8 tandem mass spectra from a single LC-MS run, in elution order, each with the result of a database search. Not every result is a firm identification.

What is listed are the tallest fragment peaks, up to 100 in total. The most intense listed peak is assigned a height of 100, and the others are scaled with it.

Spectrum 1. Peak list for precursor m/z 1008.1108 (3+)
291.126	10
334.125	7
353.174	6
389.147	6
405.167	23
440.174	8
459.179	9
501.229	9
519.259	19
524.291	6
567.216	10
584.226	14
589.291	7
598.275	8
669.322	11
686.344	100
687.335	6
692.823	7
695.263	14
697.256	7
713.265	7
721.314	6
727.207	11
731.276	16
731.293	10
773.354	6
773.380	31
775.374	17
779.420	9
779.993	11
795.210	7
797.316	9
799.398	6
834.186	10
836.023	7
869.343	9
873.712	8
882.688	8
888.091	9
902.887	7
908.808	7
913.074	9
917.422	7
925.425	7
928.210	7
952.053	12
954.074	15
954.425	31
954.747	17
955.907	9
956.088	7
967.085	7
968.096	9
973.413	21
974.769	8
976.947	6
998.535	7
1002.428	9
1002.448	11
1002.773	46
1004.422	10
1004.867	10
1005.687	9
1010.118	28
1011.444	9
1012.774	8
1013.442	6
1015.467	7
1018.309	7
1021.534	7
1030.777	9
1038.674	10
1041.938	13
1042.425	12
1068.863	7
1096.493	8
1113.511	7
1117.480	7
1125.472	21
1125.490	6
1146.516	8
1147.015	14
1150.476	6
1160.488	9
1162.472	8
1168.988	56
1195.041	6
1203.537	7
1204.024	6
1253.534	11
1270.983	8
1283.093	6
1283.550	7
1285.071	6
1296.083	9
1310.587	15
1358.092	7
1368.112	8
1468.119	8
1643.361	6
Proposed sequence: EQAEGSEPTSGTEGPEHSVN[Deamidated]GPASPALNQGS
Posterior probability: 75%
Ions assigned: 291.126 = y3; 405.167 = y4; 440.174 = b4-H2O; 501.229 = y5-NH3; 584.226 = b6-H2O; 589.291 = y6; 669.322 = y7-NH3; 686.344 = y7; 713.265 = b7-H2O; 731.276 = b7; 773.380 = y8; 1002.428 = precursor-NH3 3+; 1096.493 = y12-NH3; 1113.511 = y12; 1125.472 = b23 2+; 1146.516 = y24 2+; 1147.015 = y24 2+ M+1; 1160.488 = b24-NH3 2+; 1168.988 = b24 2+; 1358.092 = b28-NH3 2+

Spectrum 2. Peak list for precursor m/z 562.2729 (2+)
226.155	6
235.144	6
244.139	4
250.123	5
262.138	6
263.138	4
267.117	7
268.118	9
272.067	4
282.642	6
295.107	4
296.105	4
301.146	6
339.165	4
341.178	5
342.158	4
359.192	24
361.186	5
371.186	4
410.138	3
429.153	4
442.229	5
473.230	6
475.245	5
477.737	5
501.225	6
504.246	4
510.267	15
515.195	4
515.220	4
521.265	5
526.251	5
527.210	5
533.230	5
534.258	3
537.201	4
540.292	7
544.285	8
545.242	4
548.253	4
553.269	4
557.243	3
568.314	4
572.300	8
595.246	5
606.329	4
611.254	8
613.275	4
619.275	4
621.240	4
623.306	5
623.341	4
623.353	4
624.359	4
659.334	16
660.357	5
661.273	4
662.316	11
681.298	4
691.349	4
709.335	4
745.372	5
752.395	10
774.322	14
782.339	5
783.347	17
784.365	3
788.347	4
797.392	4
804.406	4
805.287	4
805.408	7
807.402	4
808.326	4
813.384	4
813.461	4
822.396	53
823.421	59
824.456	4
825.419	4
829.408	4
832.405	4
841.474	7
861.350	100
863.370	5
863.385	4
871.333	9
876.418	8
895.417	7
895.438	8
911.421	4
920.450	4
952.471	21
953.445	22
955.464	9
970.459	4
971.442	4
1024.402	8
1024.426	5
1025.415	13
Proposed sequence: GLMYSVNPN[Deamidated]K
Posterior probability: 98%
Ions assigned: 262.138 = y2; 341.178 = y3-H2O; 359.192 = y3; 473.230 = y4; 553.269 = precursor-H2O 2+; 572.300 = y5; 659.334 = y6; 822.396 = y7; 953.445 = y8

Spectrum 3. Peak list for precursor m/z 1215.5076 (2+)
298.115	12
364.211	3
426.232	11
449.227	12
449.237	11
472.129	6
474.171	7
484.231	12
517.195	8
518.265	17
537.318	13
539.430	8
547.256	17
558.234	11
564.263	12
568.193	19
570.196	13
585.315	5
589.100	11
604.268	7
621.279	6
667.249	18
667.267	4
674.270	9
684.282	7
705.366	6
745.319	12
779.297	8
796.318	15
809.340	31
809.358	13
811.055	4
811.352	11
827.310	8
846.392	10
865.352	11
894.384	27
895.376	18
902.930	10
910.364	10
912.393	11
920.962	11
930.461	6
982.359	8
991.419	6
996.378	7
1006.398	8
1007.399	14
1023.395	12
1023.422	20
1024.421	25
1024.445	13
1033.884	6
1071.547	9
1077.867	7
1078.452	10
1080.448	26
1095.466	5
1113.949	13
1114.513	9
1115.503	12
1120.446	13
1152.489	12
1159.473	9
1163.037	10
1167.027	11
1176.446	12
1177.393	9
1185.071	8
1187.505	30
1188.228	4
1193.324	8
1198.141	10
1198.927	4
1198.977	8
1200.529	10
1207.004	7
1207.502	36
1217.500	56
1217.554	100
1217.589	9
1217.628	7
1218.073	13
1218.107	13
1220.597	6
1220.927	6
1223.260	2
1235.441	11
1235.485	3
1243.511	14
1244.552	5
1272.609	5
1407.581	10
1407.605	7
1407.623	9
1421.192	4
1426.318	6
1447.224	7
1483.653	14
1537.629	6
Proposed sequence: unidentified

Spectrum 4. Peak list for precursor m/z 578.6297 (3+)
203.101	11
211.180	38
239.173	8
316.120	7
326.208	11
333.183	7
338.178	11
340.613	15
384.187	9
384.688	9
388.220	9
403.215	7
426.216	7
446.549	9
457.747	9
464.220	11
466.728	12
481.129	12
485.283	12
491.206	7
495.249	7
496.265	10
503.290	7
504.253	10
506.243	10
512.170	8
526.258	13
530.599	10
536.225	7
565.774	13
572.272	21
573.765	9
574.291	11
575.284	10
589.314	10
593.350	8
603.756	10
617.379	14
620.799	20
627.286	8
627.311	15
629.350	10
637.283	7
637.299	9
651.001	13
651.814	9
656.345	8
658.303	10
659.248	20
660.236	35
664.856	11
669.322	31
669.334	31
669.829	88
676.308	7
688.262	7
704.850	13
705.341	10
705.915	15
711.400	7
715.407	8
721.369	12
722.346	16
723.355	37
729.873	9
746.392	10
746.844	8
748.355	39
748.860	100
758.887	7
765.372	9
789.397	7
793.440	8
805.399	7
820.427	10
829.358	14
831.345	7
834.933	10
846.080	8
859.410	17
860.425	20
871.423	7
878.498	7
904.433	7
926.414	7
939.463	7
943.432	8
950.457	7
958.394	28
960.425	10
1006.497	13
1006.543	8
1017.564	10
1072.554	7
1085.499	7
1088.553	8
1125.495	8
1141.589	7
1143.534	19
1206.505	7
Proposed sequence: [Delta:H(2)C(2)]-VLSAPPHFHFGQTNR
Posterior probability: 80%
Ions assigned: 211.180 = a2; 239.173 = b2; 326.208 = b3; 572.272 = y9 2+; 575.284 = y5; 620.799 = y10 2+; 669.334 = y11 2+; 704.850 = y12 2+; 705.341 = y6-NH3; 722.346 = y6; 723.355 = b13 2+; 748.355 = y13 2+; 859.410 = y7; 1006.497 = y8; 1141.589 = b10-H2O; 1143.534 = y9

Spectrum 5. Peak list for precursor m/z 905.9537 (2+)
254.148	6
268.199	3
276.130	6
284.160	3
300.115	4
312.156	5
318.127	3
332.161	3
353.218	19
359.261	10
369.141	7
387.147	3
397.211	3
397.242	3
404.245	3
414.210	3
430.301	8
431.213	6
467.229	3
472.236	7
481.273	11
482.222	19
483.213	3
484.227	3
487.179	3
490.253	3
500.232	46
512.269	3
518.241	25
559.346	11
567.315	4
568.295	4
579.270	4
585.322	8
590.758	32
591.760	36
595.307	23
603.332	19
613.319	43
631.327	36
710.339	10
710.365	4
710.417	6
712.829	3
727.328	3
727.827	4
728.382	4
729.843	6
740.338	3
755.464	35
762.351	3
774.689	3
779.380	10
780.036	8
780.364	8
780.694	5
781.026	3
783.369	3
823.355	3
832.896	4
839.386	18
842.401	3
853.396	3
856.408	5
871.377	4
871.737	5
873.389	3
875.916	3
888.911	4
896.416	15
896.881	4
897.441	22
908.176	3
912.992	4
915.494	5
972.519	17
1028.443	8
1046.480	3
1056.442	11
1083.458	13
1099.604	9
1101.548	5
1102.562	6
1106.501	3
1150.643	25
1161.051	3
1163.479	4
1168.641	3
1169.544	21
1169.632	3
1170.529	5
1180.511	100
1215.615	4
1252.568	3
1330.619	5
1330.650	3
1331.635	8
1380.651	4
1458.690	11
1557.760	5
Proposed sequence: [Delta:H(2)C(2)]-VQVQDNEGC[Carbamidomethyl]PVEALVK
Posterior probability: 85%
Ions assigned: 254.148 = b2; 353.218 = b3; 359.261 = y3; 430.301 = y4; 481.273 = b4; 487.179 = internal QDNE; 559.346 = y5; 579.270 = b5-NH3; 710.339 = b6; 729.843 = y13 2+; 755.464 = y7; 779.380 = y14 2+; 839.386 = b7; 896.416 = b8; 897.441 = precursor-NH3 2+; 915.494 = y8; 972.519 = y9; 1028.443 = a9; 1056.442 = b9; 1101.548 = y10; 1215.615 = y11; 1252.568 = b11; 1330.619 = y12; 1458.690 = y13; 1557.760 = y14

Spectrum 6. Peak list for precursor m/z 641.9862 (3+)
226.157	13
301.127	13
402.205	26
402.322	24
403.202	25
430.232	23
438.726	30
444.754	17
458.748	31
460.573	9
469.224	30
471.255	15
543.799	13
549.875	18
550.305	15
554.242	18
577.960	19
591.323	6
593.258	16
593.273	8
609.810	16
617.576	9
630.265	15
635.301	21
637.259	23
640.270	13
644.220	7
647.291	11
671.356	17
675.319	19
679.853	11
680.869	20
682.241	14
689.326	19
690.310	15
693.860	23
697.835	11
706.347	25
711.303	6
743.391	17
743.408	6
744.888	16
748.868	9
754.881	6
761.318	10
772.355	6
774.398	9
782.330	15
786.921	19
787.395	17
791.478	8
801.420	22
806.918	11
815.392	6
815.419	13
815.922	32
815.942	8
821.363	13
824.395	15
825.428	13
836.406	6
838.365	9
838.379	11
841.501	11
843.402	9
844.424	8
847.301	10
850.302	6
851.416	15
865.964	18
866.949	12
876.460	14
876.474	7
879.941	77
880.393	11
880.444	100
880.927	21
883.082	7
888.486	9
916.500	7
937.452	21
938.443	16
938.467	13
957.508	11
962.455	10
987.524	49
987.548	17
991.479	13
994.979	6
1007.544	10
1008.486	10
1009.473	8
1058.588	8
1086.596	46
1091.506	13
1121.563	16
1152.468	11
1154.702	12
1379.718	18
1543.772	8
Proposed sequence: DKHPDLPLAVYHVSGEF
Posterior probability: 99%
Ions assigned: 402.205 = b7 2+; 458.748 = b8 2+; 469.224 = y8 2+; 543.799 = b10 2+; 593.273 = b5; 609.810 = y11 2+; 675.319 = y6; 689.326 = b6-NH3; 693.860 = b12 2+; 706.347 = b6; 743.391 = b13 2+; 786.921 = b14 2+; 806.918 = b15-NH3 2+; 815.419 = b15 2+; 838.379 = y7; 879.941 = b16 2+; 880.444 = b16 2+ M+1; 916.500 = b8; 937.452 = y8; 987.524 = b9; 1008.486 = y9; 1086.596 = b10; 1121.563 = y10; 1543.772 = y14

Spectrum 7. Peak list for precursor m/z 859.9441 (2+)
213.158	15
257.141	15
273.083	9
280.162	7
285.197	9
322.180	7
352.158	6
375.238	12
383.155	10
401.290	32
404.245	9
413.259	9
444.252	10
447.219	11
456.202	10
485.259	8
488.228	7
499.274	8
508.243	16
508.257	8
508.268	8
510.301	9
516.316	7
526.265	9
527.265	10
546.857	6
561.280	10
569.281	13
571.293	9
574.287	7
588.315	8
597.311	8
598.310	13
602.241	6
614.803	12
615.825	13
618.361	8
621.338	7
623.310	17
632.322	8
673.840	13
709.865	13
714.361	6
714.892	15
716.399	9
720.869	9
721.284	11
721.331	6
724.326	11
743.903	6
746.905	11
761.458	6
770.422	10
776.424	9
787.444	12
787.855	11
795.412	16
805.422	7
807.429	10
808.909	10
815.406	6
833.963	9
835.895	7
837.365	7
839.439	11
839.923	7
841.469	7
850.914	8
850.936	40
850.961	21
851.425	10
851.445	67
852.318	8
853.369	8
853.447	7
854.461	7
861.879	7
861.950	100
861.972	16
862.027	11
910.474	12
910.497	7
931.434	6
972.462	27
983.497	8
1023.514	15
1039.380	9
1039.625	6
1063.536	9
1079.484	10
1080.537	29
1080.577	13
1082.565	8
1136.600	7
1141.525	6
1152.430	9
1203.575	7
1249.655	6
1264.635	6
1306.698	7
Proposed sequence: EPWLLPSQHN[Deamidated]DIIR
Posterior probability: 85%
Alternative assignments: EPWLLPSQ[Deamidated]HNDIIR - 10%
Ions assigned for the first candidate: 401.290 = y3; 508.257 = b4-H2O; 516.316 = y4; 526.265 = b4; 588.315 = y10-H2O 2+; 597.311 = y10 2+; 621.338 = b5-H2O; 746.905 = y12 2+; 795.412 = y13 2+; 805.422 = b7-H2O; 850.936 = precursor-H2O 2+; 851.425 = precursor-NH3 2+; 851.445 = precursor-H2O 2+ M+1; 983.497 = y8; 1063.536 = y9-NH3; 1080.537 = y9; 1203.575 = b10; 1306.698 = y11

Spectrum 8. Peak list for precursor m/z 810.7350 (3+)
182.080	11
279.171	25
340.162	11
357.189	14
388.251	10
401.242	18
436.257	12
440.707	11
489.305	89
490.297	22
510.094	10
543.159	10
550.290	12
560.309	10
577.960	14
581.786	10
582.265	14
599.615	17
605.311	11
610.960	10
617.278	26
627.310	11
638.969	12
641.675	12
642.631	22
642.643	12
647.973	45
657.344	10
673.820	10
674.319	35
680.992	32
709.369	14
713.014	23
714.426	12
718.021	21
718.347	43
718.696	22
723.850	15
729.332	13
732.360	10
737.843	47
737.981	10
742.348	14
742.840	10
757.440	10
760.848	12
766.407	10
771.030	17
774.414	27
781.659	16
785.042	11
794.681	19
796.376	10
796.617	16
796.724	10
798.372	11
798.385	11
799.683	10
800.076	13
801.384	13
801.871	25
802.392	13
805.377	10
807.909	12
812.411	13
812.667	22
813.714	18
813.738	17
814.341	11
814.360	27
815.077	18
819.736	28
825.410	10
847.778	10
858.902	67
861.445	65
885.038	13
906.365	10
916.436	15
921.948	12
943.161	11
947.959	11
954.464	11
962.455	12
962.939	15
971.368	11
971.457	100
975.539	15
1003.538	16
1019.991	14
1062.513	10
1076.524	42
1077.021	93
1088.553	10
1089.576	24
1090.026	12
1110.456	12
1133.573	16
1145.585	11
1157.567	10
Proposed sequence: EHSSLGHADLDALQQNPQPLIF
Posterior probability: 85%
Ions assigned: 279.171 = y2; 340.162 = internal QNP; 436.257 = internal PQPL; 489.305 = y4; 617.278 = b12 2+; 673.820 = b13 2+; 714.426 = y6; 729.332 = b14-NH3 2+; 737.843 = b14 2+; 801.871 = b15 2+; 858.902 = b16 2+; 962.455 = b18-H2O 2+; 962.939 = b18-NH3 2+; 971.457 = b18 2+; 1019.991 = b19 2+; 1076.524 = b20 2+; 1077.021 = b20 2+ M+1

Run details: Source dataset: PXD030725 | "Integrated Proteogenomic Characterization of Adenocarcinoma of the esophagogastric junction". Source organism: Homo sapiens. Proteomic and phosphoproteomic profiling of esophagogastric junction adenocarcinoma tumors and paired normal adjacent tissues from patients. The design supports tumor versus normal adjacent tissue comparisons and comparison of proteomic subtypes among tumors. Sample details: material: esophagogastric junction tissue. Cleavage enzyme: trypsin. Measured on autoflex.